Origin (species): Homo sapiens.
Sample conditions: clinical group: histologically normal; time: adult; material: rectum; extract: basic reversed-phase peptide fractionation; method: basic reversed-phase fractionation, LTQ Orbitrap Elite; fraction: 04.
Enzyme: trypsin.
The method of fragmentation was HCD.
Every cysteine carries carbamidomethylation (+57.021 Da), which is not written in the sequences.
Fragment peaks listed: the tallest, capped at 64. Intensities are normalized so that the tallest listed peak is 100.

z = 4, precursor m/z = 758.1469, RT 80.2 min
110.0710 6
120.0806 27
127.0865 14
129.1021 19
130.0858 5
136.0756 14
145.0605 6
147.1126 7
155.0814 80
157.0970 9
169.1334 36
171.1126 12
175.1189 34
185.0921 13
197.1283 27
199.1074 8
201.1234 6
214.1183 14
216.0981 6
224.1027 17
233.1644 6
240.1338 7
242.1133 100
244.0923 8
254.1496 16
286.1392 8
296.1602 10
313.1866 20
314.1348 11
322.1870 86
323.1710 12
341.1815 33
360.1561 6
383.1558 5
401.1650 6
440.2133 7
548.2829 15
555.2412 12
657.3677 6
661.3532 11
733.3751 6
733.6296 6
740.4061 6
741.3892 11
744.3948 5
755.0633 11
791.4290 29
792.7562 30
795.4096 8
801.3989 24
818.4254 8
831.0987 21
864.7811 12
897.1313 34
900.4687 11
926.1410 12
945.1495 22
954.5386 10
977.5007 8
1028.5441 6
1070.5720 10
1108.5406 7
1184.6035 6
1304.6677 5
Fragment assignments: y1+ = 175.1189, y2+ = 322.1870, y4+ = 548.2829, y7+ = 818.4254, y12++ = 661.3532, y14++ = 791.4290, y20+++ = 755.0633, y21+++ = 792.7562, y22+++ = 831.0987, y23+++ = 864.7811, y24+++ = 897.1313, y25+++ = 926.1410, y26+++ = 945.1495, y27+++ = 977.5007, y27++++ = 733.3751, b2+ = 197.1283, b3+ = 254.1496, b4+ = 341.1815, y7-NH3+ = 801.3989, y8-NH3+ = 900.4687, y10-NH3+ = 1070.5720, y12-NH3+ = 1304.6677, b4-H2O+ = 323.1710, a2+ = 169.1334, a4+ = 313.1866, PG-CO internal = 127.0865, VG-CO internal = 129.1021, GS internal = 145.0605, PG internal = 155.0814, VG internal = 157.0970, GL internal = 171.1126, SP internal = 185.0921, PT internal = 199.1074, IS internal = 201.1234, VGG internal = 214.1183, PGS-H2O internal = 224.1027, PGS internal = 242.1133, SPT internal = 286.1392, PTN(deam) internal = 314.1348, PDF internal = 360.1561, SPTN(deam) internal = 401.1650, PGSPT internal = 440.2133, PGSPTN(deam) internal = 555.2412, F immonium = 120.0806, y27++++ 13C = 733.6296
Best hit: VPGSPTN(deam)LANRQPDFISFGLVGGRPEFR
P(correct): 0.45
Competing matches: VPGSPTNLAN(deam)RQPDFISFGLVGGRPEFR (0.35); VPGSPTNLANRQ(deam)PDFISFGLVGGRPEFR (0.15)
The doubt is over which residue is modified.
Species: Homo sapiens; Precursor neutral mass: 3028.558 Da